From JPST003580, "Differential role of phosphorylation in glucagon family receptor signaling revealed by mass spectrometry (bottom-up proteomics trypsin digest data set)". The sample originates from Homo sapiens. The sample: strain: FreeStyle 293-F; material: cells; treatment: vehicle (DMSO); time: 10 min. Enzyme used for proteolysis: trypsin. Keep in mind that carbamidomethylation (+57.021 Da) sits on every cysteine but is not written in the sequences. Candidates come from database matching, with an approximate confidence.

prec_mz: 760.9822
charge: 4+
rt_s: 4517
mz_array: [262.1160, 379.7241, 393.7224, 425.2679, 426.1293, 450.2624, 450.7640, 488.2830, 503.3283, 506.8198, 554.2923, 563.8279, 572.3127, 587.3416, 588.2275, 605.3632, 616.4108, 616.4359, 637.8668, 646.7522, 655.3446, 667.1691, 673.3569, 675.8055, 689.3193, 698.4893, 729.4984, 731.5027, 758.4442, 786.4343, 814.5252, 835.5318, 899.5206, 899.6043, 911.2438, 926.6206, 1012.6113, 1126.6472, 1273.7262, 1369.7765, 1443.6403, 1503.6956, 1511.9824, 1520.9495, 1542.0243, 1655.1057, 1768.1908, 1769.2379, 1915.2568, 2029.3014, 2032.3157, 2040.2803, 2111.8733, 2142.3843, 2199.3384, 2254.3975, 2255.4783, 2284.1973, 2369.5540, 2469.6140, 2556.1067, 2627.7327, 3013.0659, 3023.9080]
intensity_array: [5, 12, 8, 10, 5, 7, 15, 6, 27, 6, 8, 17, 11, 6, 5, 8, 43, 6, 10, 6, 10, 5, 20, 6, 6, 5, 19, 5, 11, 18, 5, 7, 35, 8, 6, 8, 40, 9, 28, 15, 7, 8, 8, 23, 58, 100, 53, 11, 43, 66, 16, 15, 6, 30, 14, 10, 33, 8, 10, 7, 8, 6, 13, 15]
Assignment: TPILM(ox)TILINFLIFIRILGILLSKLR (0.98)
Formula: C147H254N34O32S; Monoisotopic mass: 3039.9014 Da; Explained intensity: 72%; Bond coverage: 15 of 25; Protein match: Gastric inhibitory polypeptide receptor (GIPR, P48546)
What each peak is:
1655.1057	y14
2029.3014	y17
1542.0243	y13
1768.1908	y15
1915.2568	y16
616.4108	y5
1012.6113	b9
899.5206	b8
2255.4783	y19
2142.3843	y18
1273.7262	b11
503.3283	y4
1520.9495	prec++
673.3569	b6
729.4984	y6
786.4343	b7
1369.7765	b12-NH3
2199.3384	b19
572.3127	b5
758.4442	a7
425.2679	b4
655.3446	b6-H2O
1126.6472	b10
899.6043	y8
554.2923	b5-H2O
835.5318	b8-CH4SO
2469.6140	y21
488.2830	int LINF
262.1160	int NF